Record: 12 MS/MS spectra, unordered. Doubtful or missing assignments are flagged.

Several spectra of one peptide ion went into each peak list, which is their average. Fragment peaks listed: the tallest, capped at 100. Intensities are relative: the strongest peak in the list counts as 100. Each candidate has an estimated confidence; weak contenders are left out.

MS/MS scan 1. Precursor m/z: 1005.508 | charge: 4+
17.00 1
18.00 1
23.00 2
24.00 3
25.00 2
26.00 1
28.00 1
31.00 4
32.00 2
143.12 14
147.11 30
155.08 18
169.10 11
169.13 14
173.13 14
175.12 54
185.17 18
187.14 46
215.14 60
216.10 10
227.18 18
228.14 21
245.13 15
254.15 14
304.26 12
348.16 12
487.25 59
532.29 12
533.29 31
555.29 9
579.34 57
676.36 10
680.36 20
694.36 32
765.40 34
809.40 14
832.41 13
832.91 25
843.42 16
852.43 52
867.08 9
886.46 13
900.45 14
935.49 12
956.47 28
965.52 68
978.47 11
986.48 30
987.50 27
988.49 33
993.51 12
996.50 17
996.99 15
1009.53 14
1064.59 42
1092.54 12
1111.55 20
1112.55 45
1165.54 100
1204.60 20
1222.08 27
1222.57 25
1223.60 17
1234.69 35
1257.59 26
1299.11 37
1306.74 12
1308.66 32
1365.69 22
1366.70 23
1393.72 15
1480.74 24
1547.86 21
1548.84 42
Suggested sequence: GGTDLHALQQALDVEHLADDDDIATVAGLVISAN(+0.98)GHIPR
Assignment confidence: fairly high, 90%
Species: Escherichia coli
Order not shown by the fragments: G1-T3, D4-L8, Q9-A11, L12-H16, L17-A18, T25-A27, G28-L29, S32-A33, G35-P38
Peaks accounted for:
* 175.12 = y(1)
* 216.10 = b(3)
* 228.14 = int(VAG)
* 579.34 = y(5)
* 694.36 = y(6)
* 765.40 = b(8)
* 843.42 = b(16)²⁺
* 852.43 = y(8)
* 935.49 = b(18)²⁺
* 965.52 = y(9)
* 1064.59 = y(10)
* 1092.54 = b(11)
* 1165.54 = b(22)²⁺
* 1222.08 = b(23)²⁺
* 1222.57 = b(23)²⁺ M+1
* 1234.69 = y(12)
* 1257.59 = b(24)²⁺
* 1299.11 = b(25)-H2O²⁺

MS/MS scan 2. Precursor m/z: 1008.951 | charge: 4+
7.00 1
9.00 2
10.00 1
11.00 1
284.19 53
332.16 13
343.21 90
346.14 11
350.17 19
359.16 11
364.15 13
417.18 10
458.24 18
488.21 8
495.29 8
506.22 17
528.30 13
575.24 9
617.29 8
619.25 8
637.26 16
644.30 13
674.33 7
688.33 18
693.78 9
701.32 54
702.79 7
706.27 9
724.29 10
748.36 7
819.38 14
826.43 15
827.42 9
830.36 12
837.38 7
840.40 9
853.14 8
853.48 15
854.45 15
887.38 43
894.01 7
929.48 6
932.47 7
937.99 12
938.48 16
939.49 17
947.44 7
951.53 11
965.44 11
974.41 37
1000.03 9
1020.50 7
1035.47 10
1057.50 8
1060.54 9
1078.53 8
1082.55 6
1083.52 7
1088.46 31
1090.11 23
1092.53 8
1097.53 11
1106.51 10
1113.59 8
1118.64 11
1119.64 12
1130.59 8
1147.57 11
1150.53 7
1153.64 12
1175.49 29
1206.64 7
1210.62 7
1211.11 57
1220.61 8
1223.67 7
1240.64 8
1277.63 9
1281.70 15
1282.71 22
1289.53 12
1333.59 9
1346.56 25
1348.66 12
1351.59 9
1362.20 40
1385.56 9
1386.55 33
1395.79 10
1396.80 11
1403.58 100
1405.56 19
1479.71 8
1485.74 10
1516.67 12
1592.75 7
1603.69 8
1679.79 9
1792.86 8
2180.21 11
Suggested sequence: FDTAAMSIGALSPEAHEALAEAMN(+0.98)SIGGNSNSGEGGEDPAR
Assignment confidence: high, 99%
Species: Escherichia coli
Order not shown by the fragments: F1-T3, G9-A10, S12-A22, M23-N24, G36-E37, P39-R41
Peaks accounted for:
* 332.16 = int(MSI)
* 343.21 = y(3)
* 346.14 = b(3)-H2O
* 359.16 = int(DTAA)
* 364.15 = b(3)
* 417.18 = b(4)-H2O
* 458.24 = y(4)
* 488.21 = b(5)-H2O
* 506.22 = b(5)
* 619.25 = b(6)-H2O
* 637.26 = b(6)
* 644.30 = y(6)
* 693.78 = y(15)-NH3²⁺
* 701.32 = y(7)
* 724.29 = b(7)
* 819.38 = b(8)-H2O
* 830.36 = y(8)
* 837.38 = b(8)
* 887.38 = y(9)
* 947.44 = b(10)-H2O
* 965.44 = b(10)
* 974.41 = y(10)
* 1078.53 = b(11)
* 1083.52 = b(22)-H2O²⁺
* 1088.46 = y(11)
* 1092.53 = b(22)²⁺
* 1175.49 = y(12)
* 1289.53 = y(13)
* 1346.56 = y(14)
* 1385.56 = y(15)-H2O
* 1386.55 = y(15)-NH3
* 1403.58 = y(15)
* 1516.67 = y(16)
* 1603.69 = y(17)

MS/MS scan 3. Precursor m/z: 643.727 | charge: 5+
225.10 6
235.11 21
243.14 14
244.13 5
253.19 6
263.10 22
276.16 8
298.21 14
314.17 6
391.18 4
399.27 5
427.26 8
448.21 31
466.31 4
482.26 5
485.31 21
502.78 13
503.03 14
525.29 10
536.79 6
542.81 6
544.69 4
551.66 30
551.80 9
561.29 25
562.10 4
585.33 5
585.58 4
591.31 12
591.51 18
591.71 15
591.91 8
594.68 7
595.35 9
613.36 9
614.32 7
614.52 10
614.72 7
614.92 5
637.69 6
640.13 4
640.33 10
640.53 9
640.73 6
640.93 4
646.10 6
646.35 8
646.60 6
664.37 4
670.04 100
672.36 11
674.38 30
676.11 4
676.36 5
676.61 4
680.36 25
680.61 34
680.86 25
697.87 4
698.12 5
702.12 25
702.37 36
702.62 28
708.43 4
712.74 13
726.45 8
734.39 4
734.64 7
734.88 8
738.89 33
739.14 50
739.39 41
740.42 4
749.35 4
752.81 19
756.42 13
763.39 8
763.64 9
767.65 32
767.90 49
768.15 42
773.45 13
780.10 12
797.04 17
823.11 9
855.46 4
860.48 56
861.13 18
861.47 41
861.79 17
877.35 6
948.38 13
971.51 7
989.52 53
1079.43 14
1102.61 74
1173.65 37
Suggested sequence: FDFSHNEAMKPEEIRAVEDLVNAQIRR
Assignment confidence: fairly high, 90%
Order not shown by the fragments: F3-H5, I14-D19, L20-R27
Peaks accounted for:
* 235.11 = a(2)
* 263.10 = b(2)
* 485.31 = y(8)²⁺
* 551.66 = y(14)³⁺
* 591.31 = y(25)⁵⁺
* 591.51 = y(25)⁵⁺ M+1
* 591.71 = y(25)⁵⁺ M+2
* 591.91 = y(25)⁵⁺ M+3
* 594.68 = y(15)³⁺
* 614.32 = y(26)⁵⁺
* 614.52 = y(26)⁵⁺ M+1
* 614.72 = y(26)⁵⁺ M+2
* 614.92 = y(26)⁵⁺ M+3
* 637.69 = y(16)³⁺
* 640.13 = prec-H2O⁵⁺
* 640.33 = prec-NH3⁵⁺
* 640.53 = prec-NH3⁵⁺ M+1
* 640.73 = prec-NH3⁵⁺ M+2
* 640.93 = prec-NH3⁵⁺ M+3
* 670.04 = y(17)³⁺
* 712.74 = y(18)³⁺
* 740.42 = y(6)-NH3
* 749.35 = b(19)³⁺
* 756.42 = y(19)³⁺
* 780.10 = y(20)³⁺
* 823.11 = y(21)³⁺
* 861.13 = y(22)³⁺
* 861.47 = y(22)³⁺ M+1
* 877.35 = b(7)
* 948.38 = b(8)
* 1079.43 = b(9)

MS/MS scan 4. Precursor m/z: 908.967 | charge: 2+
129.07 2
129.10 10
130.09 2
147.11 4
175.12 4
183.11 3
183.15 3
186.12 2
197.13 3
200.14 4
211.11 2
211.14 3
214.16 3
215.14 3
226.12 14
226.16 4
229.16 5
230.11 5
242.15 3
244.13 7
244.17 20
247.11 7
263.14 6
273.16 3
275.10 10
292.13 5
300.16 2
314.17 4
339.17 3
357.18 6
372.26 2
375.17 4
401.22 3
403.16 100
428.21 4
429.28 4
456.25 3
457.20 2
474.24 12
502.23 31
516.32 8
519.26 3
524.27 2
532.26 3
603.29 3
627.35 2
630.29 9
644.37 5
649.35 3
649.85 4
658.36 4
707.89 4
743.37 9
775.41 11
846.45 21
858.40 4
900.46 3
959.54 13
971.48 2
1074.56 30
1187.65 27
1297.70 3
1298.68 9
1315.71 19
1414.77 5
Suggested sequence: E(-18.01)YQVQLDIAMQSGKPK
Assignment confidence: high, 99%
Species: Escherichia coli
Order not shown by the fragments: E1-Y2
Peaks accounted for:
* 129.10 = y(1)-H2O
* 130.09 = y(1)-NH3
* 147.11 = y(1)
* 186.12 = int(GK)
* 214.16 = int(QL-CO)
* 226.16 = y(2)-H2O
* 242.15 = int(QL)
* 244.17 = y(2)
* 247.11 = a(2)
* 273.16 = int(SGK)
* 275.10 = b(2)
* 292.13 = int(YQ)
* 300.16 = int(DIA)
* 357.18 = int(QLD)
* 372.26 = y(3)
* 375.17 = a(3)
* 401.22 = int(QSGK)
* 403.16 = b(3)
* 429.28 = y(4)
* 456.25 = int(VQLD)
* 474.24 = a(4)
* 502.23 = b(4)
* 516.32 = y(5)
* 519.26 = int(YQVQ)
* 627.35 = y(6)-NH3
* 630.29 = b(5)
* 644.37 = y(6)
* 649.35 = y(12)-H2O²⁺
* 649.85 = y(12)-NH3²⁺
* 658.36 = y(12)²⁺
* 707.89 = y(13)²⁺
* 743.37 = b(6)
* 775.41 = y(7)
* 846.45 = y(8)
* 858.40 = b(7)
* 900.46 = prec-NH3²⁺
* 959.54 = y(9)
* 971.48 = b(8)
* 1074.56 = y(10)
* 1187.65 = y(11)
* 1297.70 = y(12)-H2O
* 1298.68 = y(12)-NH3
* 1315.71 = y(12)
* 1414.77 = y(13)

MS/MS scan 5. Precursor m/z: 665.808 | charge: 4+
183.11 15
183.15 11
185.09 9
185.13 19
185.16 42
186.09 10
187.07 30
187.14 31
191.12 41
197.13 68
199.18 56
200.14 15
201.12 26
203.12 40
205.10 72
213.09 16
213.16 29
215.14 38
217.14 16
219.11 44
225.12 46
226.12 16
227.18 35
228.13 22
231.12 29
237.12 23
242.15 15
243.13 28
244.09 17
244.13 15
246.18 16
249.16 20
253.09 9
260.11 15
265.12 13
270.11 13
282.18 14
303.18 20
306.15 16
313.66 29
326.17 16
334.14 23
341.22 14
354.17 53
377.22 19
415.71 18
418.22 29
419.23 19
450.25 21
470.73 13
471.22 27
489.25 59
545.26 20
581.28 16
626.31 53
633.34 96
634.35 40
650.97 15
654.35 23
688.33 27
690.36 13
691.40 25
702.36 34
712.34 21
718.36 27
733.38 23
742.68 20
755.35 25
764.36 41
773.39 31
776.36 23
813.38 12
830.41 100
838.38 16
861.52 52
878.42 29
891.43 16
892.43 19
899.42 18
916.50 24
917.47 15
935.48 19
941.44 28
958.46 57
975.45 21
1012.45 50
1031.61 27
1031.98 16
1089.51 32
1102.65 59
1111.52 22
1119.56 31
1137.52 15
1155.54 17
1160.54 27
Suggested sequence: FGETYINRENFEAMQGFHAGWR
Assignment confidence: high, 99%
Species: Escherichia coli
Order not shown by the fragments: N7-E12, G20-R22
Peaks accounted for:
* 205.10 = b(2)
* 306.15 = a(3)
* 313.66 = y(5)²⁺
* 334.14 = b(3)
* 415.71 = y(7)²⁺
* 418.22 = y(3)
* 471.22 = y(8)-NH3²⁺
* 489.25 = y(4)
* 545.26 = y(9)²⁺
* 626.31 = y(5)
* 688.33 = y(17)³⁺
* 742.68 = y(18)³⁺
* 773.39 = y(6)
* 776.36 = y(19)³⁺
* 813.38 = y(7)-NH3
* 830.41 = y(7)
* 838.38 = y(21)³⁺
* 941.44 = y(8)-NH3
* 958.46 = y(8)
* 975.45 = y(16)²⁺
* 1031.98 = y(17)²⁺
* 1089.51 = y(9)
* 1155.54 = y(19)-NH3²⁺
* 1160.54 = y(10)

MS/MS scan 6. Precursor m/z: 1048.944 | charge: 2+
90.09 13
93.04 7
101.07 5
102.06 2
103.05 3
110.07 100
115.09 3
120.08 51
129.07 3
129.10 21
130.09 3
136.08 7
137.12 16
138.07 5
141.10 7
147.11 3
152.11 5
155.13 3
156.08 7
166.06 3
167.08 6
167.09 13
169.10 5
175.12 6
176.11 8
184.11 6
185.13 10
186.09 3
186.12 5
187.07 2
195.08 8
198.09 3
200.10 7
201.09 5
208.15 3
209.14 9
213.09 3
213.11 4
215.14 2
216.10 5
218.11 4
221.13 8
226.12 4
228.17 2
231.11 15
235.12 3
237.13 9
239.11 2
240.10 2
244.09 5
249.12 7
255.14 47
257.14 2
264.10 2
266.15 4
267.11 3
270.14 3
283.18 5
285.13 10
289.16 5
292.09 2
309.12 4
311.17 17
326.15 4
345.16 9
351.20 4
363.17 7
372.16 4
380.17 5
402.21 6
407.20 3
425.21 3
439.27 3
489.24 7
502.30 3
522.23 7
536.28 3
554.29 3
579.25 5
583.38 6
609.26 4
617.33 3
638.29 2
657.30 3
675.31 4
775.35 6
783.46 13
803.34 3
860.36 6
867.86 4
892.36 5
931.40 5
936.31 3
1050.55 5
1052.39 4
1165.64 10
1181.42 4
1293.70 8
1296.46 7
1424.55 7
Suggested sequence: FTNPNVKDEC(+57.02)GC(+57.02)GESFHV
Assignment confidence: high, 99%
Species: Escherichia coli
Order not shown by the fragments: F1-T2, P4-V6, G11-C12, G13-E14, H17-V18
Peaks accounted for:
* 102.06 = imm(E)
* 110.07 = imm(H)
* 120.08 = imm(F)
* 187.07 = int(GE)
* 198.09 = int(TN-H2O)
* 216.10 = int(TN)
* 221.13 = a(2)
* 228.17 = int(VK)
* 231.11 = b(2)-H2O
* 237.13 = y(2)-H2O
* 249.12 = b(2)
* 255.14 = y(2)
* 257.14 = int(FH-CO)
* 285.13 = int(FH)
* 311.17 = int(PNV)
* 326.15 = int(NPN)
* 345.16 = b(3)-H2O
* 363.17 = b(3)
* 372.16 = int(SFH)
* 402.21 = y(3)
* 425.21 = int(NPNV)
* 439.27 = int(PNVK)
* 489.24 = y(4)
* 554.29 = int(PNVKD)
* 657.30 = y(6)-H2O
* 675.31 = y(6)
* 867.86 = y(15)²⁺
* 892.36 = y(8)
* 1052.39 = y(9)
* 1181.42 = y(10)
* 1296.46 = y(11)
* 1424.55 = y(12)

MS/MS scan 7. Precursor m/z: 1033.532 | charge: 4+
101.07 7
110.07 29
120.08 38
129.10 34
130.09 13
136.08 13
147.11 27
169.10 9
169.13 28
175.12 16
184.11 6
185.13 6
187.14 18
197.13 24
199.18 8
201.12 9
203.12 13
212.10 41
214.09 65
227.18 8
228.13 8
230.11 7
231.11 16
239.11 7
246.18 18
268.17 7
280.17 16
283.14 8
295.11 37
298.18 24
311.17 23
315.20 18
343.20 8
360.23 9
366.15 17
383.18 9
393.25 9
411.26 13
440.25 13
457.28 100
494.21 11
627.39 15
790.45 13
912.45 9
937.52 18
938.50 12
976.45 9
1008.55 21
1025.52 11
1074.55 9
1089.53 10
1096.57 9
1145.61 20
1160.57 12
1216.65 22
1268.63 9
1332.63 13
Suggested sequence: FM(+15.99)AQMLTHIAGDKPVTILTATSGDTGAAVAHAFYGLPNVK
Assignment confidence: fairly high, 90%
Species: Escherichia coli
Order not shown by the fragments: F1-M2, M5-H8, G11-D12, K13-L18, T19-V29, G35-L36
Peaks accounted for:
* 101.07 = imm(Q)
* 110.07 = imm(H)
* 120.08 = imm(F)
* 129.10 = y(1)-H2O
* 130.09 = y(1)-NH3
* 136.08 = imm(Y)
* 147.11 = y(1)
* 169.13 = int(PV-CO)
* 184.11 = int(PN-CO)
* 185.13 = int(IA)
* 197.13 = int(PV)
* 199.18 = int(IL-CO)
* 201.12 = int(VT)
* 212.10 = int(PN)
* 227.18 = int(IL)
* 230.11 = int(TGA)
* 231.11 = b(2)-CH4SO
* 239.11 = int(TH)
* 246.18 = y(2)
* 268.17 = int(GLP)
* 280.17 = int(PVT-H2O)
* 295.11 = b(2)
* 298.18 = int(PVT)
* 311.17 = int(PNV)
* 343.20 = y(3)-NH3
* 360.23 = y(3)
* 366.15 = b(3)
* 411.26 = int(PVTI)
* 440.25 = y(4)-NH3
* 457.28 = y(4)
* 494.21 = b(4)
* 627.39 = y(6)
* 790.45 = y(7)
* 912.45 = b(8)-CH4SO
* 937.52 = y(8)
* 938.50 = y(8) M+1
* 976.45 = b(8)
* 1008.55 = y(9)
* 1025.52 = b(9)-CH4SO
* 1074.55 = y(22)²⁺
* 1089.53 = b(9)
* 1096.57 = b(10)-CH4SO
* 1145.61 = y(10)
* 1160.57 = b(10)
* 1216.65 = y(11)
* 1268.63 = b(12)-CH4SO
* 1332.63 = b(12)

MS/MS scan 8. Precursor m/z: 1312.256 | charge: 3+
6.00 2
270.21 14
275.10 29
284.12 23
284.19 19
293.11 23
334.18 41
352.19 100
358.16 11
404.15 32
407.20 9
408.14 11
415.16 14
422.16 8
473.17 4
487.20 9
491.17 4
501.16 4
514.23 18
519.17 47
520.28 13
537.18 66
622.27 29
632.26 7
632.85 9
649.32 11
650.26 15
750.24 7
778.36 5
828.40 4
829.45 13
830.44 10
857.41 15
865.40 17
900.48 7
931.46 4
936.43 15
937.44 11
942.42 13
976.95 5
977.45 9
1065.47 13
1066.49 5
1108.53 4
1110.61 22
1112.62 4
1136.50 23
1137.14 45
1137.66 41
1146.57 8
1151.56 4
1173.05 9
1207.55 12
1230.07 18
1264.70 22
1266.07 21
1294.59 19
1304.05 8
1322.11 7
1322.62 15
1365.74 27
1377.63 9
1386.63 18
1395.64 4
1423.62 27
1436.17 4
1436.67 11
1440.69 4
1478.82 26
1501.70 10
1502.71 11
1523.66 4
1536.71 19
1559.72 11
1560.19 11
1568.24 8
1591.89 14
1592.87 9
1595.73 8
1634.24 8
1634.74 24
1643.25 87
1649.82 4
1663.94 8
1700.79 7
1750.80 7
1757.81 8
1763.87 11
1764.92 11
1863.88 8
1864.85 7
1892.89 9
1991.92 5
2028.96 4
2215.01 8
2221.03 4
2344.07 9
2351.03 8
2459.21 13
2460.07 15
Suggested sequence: EYEDIPADMVELAN(+0.98)EWHQNLIESAAEASEELMEK
Assignment confidence: medium, 65%
Other possibilities: EYEDIPADMVELANEWHQN(+0.98)LIESAAEASEELMEK (very low, 35%)
Species: Escherichia coli
Peaks accounted for (first sequence):
* 275.10 = b(2)-H2O
* 284.12 = int(PAD)
* 293.11 = b(2)
* 358.16 = int(EDI)
* 404.15 = b(3)-H2O
* 407.20 = y(3)
* 408.14 = int(YED)
* 415.16 = int(PADM)
* 422.16 = b(3)
* 514.23 = int(PADMV)
* 519.17 = b(4)-H2O
* 520.28 = y(4)
* 537.18 = b(4)
* 622.27 = a(5)
* 632.26 = b(5)-H2O
* 649.32 = y(5)
* 650.26 = b(5)
* 778.36 = y(6)
* 865.40 = y(7)
* 936.43 = y(8)
* 937.44 = y(17)-H2O²⁺
* 1065.47 = y(9)
* 1136.50 = y(10)
* 1207.55 = y(11)
* 1230.07 = y(21)²⁺
* 1294.59 = y(12)
* 1322.11 = y(23)²⁺
* 1322.62 = y(23)²⁺ M+1
* 1377.63 = y(24)-H2O²⁺
* 1386.63 = y(24)²⁺
* 1423.62 = y(13)
* 1436.17 = y(25)²⁺
* 1436.67 = y(25)²⁺ M+1
* 1501.70 = y(26)²⁺
* 1536.71 = y(14)
* 1634.24 = y(29)-H2O²⁺
* 1634.74 = b(29)-H2O²⁺
* 1643.25 = y(29)²⁺
* 1649.82 = y(15)
* 2028.96 = y(18)
* 2215.01 = y(19)
* 2344.07 = y(20)

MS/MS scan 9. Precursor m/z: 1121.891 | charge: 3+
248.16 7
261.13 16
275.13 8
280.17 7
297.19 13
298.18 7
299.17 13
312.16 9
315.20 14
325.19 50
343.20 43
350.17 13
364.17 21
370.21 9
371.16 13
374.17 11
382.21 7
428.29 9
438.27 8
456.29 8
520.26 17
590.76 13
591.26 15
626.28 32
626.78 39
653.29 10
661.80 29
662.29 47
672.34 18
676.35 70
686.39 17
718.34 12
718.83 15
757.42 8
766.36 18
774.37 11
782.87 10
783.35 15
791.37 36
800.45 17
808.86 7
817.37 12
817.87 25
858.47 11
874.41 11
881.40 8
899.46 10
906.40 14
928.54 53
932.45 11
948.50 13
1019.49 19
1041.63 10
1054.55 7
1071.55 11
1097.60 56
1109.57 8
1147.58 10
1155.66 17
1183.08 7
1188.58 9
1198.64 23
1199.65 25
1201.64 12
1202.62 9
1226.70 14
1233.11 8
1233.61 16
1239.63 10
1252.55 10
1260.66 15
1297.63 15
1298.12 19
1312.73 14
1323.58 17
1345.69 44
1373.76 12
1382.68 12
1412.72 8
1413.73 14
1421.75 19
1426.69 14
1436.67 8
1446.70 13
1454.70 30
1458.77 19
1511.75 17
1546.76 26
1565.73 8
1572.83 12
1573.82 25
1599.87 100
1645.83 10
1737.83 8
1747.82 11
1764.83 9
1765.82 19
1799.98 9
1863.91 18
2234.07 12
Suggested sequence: GATLIGSGIETMQQISMVGNDLKLDN(+0.98)GVGVC(+57.02)GK
Assignment confidence: high, 99%
Species: Escherichia coli
Order not shown by the fragments: G1-L4, G6-S7, G8-I9, T11-I15, S16-M17, G19-D21, G27-V28, G29-V30, C31-K33
Peaks accounted for:
* 315.20 = a(4)
* 325.19 = b(4)-H2O
* 343.20 = b(4)
* 364.17 = y(3)
* 370.21 = int(QQI)
* 428.29 = a(5)
* 438.27 = b(5)-H2O
* 456.29 = b(5)
* 520.26 = y(5)
* 676.35 = y(7)
* 791.37 = y(8)
* 906.40 = y(9)
* 932.45 = y(18)²⁺
* 1019.49 = y(10)
* 1147.58 = y(11)
* 1233.11 = y(23)²⁺
* 1233.61 = y(23)²⁺ M+1
* 1260.66 = y(12)
* 1297.63 = y(24)²⁺
* 1298.12 = y(24)²⁺ M+1
* 1382.68 = y(26)²⁺
* 1454.70 = y(28)²⁺
* 1546.76 = y(15)
* 1645.83 = y(16)
* 1863.91 = y(18)

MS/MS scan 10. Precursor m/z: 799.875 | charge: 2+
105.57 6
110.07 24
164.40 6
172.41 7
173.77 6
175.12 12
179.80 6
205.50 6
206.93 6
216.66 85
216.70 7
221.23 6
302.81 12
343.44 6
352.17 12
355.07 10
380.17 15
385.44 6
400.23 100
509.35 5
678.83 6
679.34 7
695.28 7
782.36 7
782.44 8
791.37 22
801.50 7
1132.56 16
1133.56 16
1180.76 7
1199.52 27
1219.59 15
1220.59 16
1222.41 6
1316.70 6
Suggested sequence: GGQHSGGNFKNDPQR
Assignment confidence: fairly high, 90%
Order not shown by the fragments: G1-Q3, G6-N8, F9-D12, P13-Q14
Peaks accounted for:
* 110.07 = imm(H)
* 175.12 = y(1)
* 352.17 = a(4)
* 380.17 = b(4)
* 400.23 = y(3)
* 678.83 = y(12)²⁺
* 679.34 = y(12)²⁺ M+1
* 695.28 = b(8)
* 791.37 = prec-NH3²⁺
* 1132.56 = y(10)
* 1133.56 = y(10) M+1
* 1199.52 = b(12)
* 1219.59 = y(11)
* 1220.59 = y(11) M+1

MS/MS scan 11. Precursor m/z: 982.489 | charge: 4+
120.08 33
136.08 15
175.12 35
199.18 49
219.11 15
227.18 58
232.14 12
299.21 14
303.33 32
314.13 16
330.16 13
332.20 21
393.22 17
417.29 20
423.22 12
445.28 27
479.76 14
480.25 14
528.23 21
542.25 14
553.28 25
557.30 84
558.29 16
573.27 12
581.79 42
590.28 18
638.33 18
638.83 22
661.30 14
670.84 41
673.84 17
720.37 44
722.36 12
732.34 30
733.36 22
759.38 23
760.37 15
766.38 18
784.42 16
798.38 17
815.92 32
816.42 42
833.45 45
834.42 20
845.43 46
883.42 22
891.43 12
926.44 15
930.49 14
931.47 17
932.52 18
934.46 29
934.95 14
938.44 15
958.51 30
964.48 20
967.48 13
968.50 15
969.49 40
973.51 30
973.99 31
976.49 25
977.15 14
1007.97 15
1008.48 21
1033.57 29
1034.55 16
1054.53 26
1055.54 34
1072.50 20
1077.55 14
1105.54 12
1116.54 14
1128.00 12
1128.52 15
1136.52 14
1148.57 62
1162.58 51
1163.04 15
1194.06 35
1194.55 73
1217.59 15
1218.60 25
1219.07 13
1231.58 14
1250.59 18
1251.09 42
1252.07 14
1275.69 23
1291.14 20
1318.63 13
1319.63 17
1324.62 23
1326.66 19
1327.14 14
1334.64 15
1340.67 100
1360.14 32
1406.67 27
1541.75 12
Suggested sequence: GHHTDIAIIM(+15.99)GLAGN(+0.98)LPDTVDIDSIPGFIQDVNTHGR
Assignment confidence: fairly high, 90%
Order not shown by the fragments: G1-I6, G14-L16, P17-D21, I22-D23, S24-I25, P26-I29, D31-H35
Peaks accounted for:
* 120.08 = imm(F)
* 175.12 = y(1)
* 232.14 = y(2)
* 314.13 = b(3)-H2O
* 330.16 = int(TDI)
* 423.22 = b(8)²⁺
* 479.76 = b(9)²⁺
* 480.25 = b(9)²⁺ M+1
* 528.23 = int(PDTVD)
* 553.28 = b(10)²⁺
* 581.79 = b(11)²⁺
* 638.33 = b(12)²⁺
* 638.83 = b(12)²⁺ M+1
* 661.30 = b(6)
* 670.84 = y(12)²⁺
* 673.84 = b(13)²⁺
* 720.37 = b(21)³⁺
* 732.34 = b(7)
* 798.38 = y(7)
* 816.42 = b(16)²⁺
* 845.43 = b(8)
* 926.44 = y(8)
* 958.51 = b(9)
* 964.48 = b(19)-NH3²⁺
* 1077.55 = a(10)
* 1105.54 = b(10)
* 1148.57 = y(21)²⁺
* 1162.58 = b(11)
* 1194.06 = b(23)²⁺
* 1194.55 = b(23)²⁺ M+1
* 1275.69 = b(12)
* 1291.14 = y(24)²⁺
* 1326.66 = y(25)²⁺
* 1327.14 = y(25)²⁺ M+1
* 1340.67 = y(12)
* 1541.75 = y(29)²⁺

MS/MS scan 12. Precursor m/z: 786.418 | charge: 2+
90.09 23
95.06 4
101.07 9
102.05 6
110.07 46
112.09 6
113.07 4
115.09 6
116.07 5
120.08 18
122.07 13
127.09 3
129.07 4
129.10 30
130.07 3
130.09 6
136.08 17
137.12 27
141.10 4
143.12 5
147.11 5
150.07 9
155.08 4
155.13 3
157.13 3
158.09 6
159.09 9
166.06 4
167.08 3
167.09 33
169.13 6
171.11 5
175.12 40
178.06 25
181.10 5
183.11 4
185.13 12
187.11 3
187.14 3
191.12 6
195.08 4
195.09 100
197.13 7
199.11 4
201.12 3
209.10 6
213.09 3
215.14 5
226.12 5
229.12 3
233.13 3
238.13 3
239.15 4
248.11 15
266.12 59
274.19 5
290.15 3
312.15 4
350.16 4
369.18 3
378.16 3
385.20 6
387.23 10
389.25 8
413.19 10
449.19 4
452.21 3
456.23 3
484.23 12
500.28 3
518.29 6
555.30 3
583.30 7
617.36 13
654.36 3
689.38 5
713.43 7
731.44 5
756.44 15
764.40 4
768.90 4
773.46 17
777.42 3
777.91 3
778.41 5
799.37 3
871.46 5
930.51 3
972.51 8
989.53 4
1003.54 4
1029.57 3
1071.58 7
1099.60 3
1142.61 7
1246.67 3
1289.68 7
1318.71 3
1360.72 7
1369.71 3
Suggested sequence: GHAFAVTDVRETLR
Assignment confidence: high, 99%
Species: Escherichia coli
Order not shown by the fragments: G1-H2, T7-D8, V9-R10, T12-L13
Peaks accounted for:
* 102.05 = imm(E)
* 110.07 = imm(H)
* 112.09 = imm(R-NH3)
* 120.08 = imm(F)
* 143.12 = int(AV-CO)
* 158.09 = y(1)-NH3
* 167.09 = a(2)
* 171.11 = int(AV)
* 175.12 = y(1)
* 183.11 = int(VT-H2O)
* 187.14 = int(TL-CO)
* 195.09 = b(2)
* 197.13 = int(TL-H2O)
* 201.12 = int(VT)
* 209.10 = int(HA)
* 215.14 = int(TL)
* 238.13 = a(3)
* 248.11 = b(3)-H2O
* 266.12 = b(3)
* 290.15 = int(AFA)
* 385.20 = a(4)
* 389.25 = y(3)
* 413.19 = b(4)
* 456.23 = a(5)
* 484.23 = b(5)
* 500.28 = y(4)-H2O
* 518.29 = y(4)
* 555.30 = a(6)
* 583.30 = b(6)
* 689.38 = y(12)²⁺
* 756.44 = y(6)-NH3
* 773.46 = y(6)
* 777.42 = prec-H2O²⁺
* 777.91 = prec-NH3²⁺
* 778.41 = prec-NH3²⁺ M+1
* 799.37 = b(8)
* 871.46 = y(7)-NH3
* 972.51 = y(8)-NH3
* 989.53 = y(8)
* 1071.58 = y(9)-NH3
* 1142.61 = y(10)-NH3
* 1289.68 = y(11)-NH3
* 1360.72 = y(12)-NH3

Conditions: Organism(s): Escherichia coli. Fragmentation used: HCD.